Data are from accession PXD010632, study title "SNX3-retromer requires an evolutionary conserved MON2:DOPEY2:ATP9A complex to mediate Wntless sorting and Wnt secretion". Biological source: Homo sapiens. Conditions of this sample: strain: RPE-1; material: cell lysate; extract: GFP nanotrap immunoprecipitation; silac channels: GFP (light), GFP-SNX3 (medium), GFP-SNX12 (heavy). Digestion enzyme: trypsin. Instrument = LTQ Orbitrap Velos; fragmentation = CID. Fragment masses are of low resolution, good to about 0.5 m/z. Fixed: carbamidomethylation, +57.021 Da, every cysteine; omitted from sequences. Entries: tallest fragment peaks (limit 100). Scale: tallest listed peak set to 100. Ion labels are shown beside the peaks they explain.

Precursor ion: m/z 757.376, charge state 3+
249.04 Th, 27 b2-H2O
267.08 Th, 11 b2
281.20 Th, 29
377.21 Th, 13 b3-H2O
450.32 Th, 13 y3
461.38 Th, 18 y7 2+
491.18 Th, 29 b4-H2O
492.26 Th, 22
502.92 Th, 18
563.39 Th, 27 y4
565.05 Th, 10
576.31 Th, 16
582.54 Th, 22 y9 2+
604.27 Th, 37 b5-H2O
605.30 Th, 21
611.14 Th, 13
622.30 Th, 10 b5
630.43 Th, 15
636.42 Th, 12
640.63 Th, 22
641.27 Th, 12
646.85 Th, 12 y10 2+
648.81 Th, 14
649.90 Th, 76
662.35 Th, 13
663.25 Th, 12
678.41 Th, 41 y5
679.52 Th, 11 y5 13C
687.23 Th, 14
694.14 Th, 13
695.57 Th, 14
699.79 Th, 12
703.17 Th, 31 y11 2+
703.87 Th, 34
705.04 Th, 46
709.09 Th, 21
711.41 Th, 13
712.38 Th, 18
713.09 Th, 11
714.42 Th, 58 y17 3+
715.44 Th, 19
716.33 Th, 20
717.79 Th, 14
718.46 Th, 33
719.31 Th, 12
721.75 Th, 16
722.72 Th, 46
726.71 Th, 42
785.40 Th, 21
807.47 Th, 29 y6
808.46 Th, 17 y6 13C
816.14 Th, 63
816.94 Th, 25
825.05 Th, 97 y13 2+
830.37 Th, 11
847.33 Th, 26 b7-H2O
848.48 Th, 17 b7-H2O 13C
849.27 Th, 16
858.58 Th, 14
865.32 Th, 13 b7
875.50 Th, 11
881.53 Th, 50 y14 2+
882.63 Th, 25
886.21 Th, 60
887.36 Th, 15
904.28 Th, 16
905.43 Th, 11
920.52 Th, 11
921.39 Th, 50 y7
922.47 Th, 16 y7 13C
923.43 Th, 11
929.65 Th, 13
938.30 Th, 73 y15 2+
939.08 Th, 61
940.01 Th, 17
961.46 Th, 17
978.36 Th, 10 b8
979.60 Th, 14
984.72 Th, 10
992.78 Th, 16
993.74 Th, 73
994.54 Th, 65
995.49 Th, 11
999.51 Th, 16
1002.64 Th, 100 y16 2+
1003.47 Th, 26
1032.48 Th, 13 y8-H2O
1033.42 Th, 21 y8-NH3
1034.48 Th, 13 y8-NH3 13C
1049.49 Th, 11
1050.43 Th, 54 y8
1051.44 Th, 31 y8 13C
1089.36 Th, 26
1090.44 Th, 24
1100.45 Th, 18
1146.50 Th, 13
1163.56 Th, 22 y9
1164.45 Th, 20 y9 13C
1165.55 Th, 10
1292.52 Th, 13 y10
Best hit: EHQNIQDLEIENEDLK(+8.01)ER(+10.01)
Conf.: 99%
Modified residues: a heavy SILAC label on K16 and a heavy SILAC label on R18 | From protein: Uveal autoantigen with coiled-coil domains and ankyrin repeats (UACA, Q9BZF9) | Precursor neutral mass: 2269.106 Da